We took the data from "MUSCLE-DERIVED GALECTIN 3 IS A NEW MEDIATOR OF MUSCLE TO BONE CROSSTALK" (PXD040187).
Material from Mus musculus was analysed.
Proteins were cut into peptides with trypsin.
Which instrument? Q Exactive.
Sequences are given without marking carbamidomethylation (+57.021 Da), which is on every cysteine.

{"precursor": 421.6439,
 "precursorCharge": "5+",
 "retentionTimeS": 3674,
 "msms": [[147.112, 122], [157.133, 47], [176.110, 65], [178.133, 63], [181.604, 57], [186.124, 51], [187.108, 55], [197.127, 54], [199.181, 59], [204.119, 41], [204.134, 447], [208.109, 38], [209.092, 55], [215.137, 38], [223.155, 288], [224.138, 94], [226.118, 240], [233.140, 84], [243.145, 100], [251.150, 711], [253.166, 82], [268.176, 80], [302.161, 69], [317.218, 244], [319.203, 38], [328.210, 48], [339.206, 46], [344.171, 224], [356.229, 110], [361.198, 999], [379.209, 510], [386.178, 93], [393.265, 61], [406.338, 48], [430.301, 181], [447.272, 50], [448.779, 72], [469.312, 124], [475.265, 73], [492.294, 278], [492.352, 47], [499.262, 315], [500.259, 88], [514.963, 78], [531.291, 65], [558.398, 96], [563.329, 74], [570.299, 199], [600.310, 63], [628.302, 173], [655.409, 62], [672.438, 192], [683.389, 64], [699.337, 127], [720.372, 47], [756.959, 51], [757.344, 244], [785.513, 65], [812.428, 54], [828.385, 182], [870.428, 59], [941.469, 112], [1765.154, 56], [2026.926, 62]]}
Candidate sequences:
1. HLQLAIRNDEELNKLLGK (prob. 99%)
Elemental formula: C92H158N28O28; Monoisotopic mass: 2103.1800 Da; Precursor error: +1.5 ppm; Backbone bonds with an ion: 12 of 17; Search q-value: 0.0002
Fragment matches: 361.198 -> b3-H2O, 251.150 -> b2, 379.209 -> b3, 204.134 -> y2, 499.262 -> internal IRND, 223.155 -> a2, 492.294 -> b4, 317.218 -> y3, 672.438 -> y6, 430.301 -> y4, 469.312 -> internal LNKL, 147.112 -> y1, 356.229 -> internal LNK, 243.145 -> internal NK, 558.398 -> y5, 386.178 -> internal RND, 233.140 -> b2-H2O, 563.329 -> b5, 475.265 -> b4-NH3, 448.779 -> y8-H2O 2+, 531.291 -> b9 2+, 655.409 -> y6-NH3, 393.265 -> y7 2+, 187.108 -> y2-NH3, 186.124 -> y2-H2O, 328.210 -> y6-NH3 2+